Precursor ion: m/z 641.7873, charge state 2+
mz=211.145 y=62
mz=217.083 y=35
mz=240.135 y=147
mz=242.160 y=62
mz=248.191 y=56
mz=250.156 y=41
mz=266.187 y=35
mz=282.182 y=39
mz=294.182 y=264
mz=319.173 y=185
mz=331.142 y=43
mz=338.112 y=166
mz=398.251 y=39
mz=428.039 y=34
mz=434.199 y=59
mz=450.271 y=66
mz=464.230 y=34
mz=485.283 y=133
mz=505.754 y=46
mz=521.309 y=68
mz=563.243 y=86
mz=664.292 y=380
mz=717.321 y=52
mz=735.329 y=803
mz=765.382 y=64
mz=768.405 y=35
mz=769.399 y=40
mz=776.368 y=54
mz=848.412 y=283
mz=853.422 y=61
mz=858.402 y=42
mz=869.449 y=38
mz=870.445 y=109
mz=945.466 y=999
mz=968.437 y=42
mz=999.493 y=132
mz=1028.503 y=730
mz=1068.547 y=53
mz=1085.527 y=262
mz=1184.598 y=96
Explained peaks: 319.173 (y(3)), 434.199 (y(4)), 563.243 (y(5)), 664.292 (y(6)), 735.329 (y(7)), 848.412 (y(8)), 945.466 (y(9)), 338.112 (b(3)), 717.321 (y(7)-H2O), 464.230 (y(9)-H2O++), 1028.503 (y(10)-H3PO4), 1085.527 (y(11)-H3PO4), 240.135 (b(3)-H3PO4), 450.271 (b(5)-H3PO4), 521.309 (b(6)-H3PO4), 211.145 (internal PL), 282.182 (internal PLA)
Candidate sequences:
- VGT(ph)PLATEDSGR	99%
Modified residues: phosphorylation on T3; Formula: C49H84N15O23P; Calculated monoisotopic mass: 1281.5602 Da; Bond coverage: 7 of 11; From protein: Lysine-specific demethylase 4B (KDM4B, O94953); Species: Homo sapiens; Measured neutral mass: 1281.560 Da; Order taken from the database: V1-T3, S10-R12

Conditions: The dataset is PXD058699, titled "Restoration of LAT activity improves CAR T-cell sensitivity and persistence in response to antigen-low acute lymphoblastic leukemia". This one is from Homo sapiens. Protease: trypsin. MS/MS acquired on Q Exactive HF-X. Multiply charged fragments may be listed at their singly charged m/z, since the data were charge-deconvoluted.